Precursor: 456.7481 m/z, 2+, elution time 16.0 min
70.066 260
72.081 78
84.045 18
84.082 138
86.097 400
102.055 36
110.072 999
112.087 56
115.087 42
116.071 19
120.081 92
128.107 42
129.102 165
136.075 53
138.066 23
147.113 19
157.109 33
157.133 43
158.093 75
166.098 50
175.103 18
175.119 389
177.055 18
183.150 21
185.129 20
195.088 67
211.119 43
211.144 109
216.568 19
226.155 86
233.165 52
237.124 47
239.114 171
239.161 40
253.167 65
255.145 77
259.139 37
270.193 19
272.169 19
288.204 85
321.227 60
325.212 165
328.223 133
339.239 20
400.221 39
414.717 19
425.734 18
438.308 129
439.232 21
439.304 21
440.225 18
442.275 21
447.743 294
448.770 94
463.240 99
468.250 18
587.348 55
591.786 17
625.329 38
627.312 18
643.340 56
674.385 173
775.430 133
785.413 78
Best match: HTSGLLER, probability 98%
Modifications: none; Molecular formula: C38H65N13O13; Precursor error: -0.9 ppm; Cleavages seen: 4 of 7; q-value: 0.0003; Species: Frankia alni; Order not fixed by the main ion series: G4-E7
Interpreted peaks: imm. E-H2O (84.045), imm. L/I (86.097), imm. E (102.055), imm. H (110.072), imm. R-NH3 (112.087), y1-H2O (157.109), y1-NH3 (158.093), y1 (175.119), a2 (211.119), b2 (239.114), y3-NH3 (400.221), prec-H2O++ (447.743), y5 (587.348), y6 (674.385), y7 (775.430)

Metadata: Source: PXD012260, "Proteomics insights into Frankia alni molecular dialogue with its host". The sample comes from Frankia alni ACN14a. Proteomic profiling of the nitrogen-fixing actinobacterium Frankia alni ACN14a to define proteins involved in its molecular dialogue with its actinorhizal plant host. The sample: strain: ACN14a. The digestion used trypsin. The peptides were measured on Q Exactive.